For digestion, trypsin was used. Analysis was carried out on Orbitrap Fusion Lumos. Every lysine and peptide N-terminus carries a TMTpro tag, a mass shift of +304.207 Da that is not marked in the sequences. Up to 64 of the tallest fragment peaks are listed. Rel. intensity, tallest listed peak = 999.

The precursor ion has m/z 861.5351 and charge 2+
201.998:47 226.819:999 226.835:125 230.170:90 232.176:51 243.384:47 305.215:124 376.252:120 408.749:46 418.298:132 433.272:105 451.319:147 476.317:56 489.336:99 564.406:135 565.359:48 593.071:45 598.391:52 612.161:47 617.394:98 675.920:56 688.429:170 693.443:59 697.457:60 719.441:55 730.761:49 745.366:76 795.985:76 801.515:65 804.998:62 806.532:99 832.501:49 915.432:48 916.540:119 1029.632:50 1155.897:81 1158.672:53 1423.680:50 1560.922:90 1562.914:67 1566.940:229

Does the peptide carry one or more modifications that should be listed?
No, nothing to report.

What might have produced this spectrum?
* AIQAIDIEKL [99%]

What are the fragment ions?
tag ion 305.22, b1 376.25, b2 489.34, y2 564.41, b3 617.39, b4 688.43, y3 693.44, b9²⁺ 795.99, b5 801.52, y4 806.53, b6 916.54, b7 1029.63, b8 1158.67

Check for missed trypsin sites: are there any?
1, after K9.